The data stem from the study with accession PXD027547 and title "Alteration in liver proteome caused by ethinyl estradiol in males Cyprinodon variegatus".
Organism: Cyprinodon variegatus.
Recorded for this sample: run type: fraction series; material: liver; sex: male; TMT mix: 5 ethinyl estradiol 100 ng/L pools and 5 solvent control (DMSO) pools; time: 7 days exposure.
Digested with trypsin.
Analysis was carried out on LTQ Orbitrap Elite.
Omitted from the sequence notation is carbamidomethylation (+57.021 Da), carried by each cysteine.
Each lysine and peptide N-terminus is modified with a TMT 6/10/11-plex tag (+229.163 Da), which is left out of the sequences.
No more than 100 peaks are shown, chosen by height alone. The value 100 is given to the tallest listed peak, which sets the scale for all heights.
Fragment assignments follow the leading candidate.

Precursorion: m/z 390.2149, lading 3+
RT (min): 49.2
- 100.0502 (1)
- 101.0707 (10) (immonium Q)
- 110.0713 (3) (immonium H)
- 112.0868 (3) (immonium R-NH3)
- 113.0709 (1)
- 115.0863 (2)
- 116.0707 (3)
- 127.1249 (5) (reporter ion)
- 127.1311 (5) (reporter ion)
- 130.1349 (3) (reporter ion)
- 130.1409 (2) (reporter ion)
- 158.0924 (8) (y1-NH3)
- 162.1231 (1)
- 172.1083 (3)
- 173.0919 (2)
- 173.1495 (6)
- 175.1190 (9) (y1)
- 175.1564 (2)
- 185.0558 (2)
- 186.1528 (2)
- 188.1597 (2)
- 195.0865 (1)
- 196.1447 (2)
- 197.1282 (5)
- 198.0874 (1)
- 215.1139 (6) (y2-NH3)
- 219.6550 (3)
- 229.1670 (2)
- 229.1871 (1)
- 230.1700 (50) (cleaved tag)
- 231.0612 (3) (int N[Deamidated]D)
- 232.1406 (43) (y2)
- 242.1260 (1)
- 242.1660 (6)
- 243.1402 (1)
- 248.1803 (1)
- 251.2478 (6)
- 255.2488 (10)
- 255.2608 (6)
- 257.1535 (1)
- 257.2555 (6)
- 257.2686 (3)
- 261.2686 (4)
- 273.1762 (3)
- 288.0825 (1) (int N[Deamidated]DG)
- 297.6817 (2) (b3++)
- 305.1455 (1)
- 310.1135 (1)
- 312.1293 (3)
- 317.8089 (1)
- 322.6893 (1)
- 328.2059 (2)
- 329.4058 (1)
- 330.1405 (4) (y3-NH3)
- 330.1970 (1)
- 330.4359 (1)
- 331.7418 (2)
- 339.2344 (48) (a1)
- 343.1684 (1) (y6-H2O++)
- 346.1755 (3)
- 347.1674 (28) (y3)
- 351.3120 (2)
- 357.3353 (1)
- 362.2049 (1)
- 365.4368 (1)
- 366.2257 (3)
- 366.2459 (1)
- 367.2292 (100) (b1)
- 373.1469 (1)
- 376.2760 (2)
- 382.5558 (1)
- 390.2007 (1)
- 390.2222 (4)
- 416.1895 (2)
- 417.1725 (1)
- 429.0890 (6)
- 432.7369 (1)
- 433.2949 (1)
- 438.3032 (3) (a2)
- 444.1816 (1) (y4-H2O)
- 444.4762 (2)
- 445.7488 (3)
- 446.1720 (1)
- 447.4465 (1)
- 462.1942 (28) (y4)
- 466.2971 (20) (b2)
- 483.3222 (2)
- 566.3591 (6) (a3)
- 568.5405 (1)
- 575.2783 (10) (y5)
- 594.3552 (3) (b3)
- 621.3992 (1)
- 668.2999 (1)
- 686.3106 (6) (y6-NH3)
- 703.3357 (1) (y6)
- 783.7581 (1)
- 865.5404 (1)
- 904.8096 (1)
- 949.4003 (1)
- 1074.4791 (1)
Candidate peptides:
- HVQLN[Deamidated]DGR: confident
Formula: C46[13C]4H82N15[15N]O16
Precursor mass error: +2.5 ppm
Explained intensity: 74%
Bond coverage: 7 of 7
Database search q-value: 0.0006
Protein match: alcohol dehydrogenase (NADP(+)) (A0A3Q2DG47)
Position in protein: 9-16